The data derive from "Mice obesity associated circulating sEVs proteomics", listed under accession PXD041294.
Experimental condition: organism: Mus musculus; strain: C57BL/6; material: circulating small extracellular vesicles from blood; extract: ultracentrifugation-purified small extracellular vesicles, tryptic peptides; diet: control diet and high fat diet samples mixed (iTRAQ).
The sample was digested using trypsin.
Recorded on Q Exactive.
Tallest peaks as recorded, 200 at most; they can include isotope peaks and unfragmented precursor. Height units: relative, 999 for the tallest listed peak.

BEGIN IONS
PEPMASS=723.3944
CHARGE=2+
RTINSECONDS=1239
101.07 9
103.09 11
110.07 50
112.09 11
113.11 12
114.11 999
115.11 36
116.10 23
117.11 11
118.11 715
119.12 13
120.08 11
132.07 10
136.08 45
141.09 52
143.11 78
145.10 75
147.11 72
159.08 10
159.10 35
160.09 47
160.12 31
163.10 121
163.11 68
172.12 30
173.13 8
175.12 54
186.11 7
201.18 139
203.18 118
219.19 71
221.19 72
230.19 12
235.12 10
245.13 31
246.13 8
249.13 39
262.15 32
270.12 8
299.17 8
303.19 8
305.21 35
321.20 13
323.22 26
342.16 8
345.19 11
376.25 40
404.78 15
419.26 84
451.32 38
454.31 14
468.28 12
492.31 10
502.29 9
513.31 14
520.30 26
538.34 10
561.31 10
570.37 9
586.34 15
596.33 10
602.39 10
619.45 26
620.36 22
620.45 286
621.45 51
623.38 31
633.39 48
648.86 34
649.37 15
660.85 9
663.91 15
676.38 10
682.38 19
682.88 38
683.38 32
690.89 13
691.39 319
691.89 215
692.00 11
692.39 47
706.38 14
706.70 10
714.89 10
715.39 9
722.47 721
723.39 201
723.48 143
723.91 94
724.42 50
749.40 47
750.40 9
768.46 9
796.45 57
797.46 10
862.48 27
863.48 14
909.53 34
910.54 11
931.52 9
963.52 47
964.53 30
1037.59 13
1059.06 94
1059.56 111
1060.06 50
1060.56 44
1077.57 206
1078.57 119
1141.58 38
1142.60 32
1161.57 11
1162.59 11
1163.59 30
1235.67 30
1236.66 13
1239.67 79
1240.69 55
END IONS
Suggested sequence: [+304.2054]-NTLYLQM[+15.9949]SR
Confidence: 0.90
Modifications: an iTRAQ 8-plex tag on the N-terminus and oxidation on M7
Formula: C55[13C]7H104N17[15N]O19S
Share of listed intensity explained: 42%
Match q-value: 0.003
Neutral mass: 1444.774 Da
Order taken from the database: none
Fragment ions:
* 101.07 = Imm-Q
* 112.09 = Imm-R-NH3
* 113.11 = reporter
* 114.11 = reporter
* 115.11 = reporter
* 117.11 = reporter
* 118.11 = reporter
* 119.12 = reporter
* 136.08 = Imm-Y
* 175.12 = y(1)
* 245.13 = y(2)-NH3
* 246.13 = y(2)-NH3 13C
* 262.15 = y(2)
* 305.21 = whole tag
* 345.19 = y(3)-CH4SO
* 419.26 = b(1)
* 492.31 = a(2)
* 502.29 = b(2)-H2O
* 520.30 = b(2)
* 633.39 = b(3)
* 691.39 = p-CH4SO++
* 691.89 = p-CH4SO++ 13C
* 692.39 = p-CH4SO++ 13C2
* 749.40 = y(6)-CH4SO
* 750.40 = y(6)-CH4SO 13C
* 796.45 = b(4)
* 862.48 = y(7)-CH4SO
* 863.48 = y(7)-CH4SO 13C
* 909.53 = b(5)
* 910.54 = b(5) 13C
* 963.52 = y(8)-CH4SO
* 964.53 = y(8)-CH4SO 13C
* 1037.59 = b(6)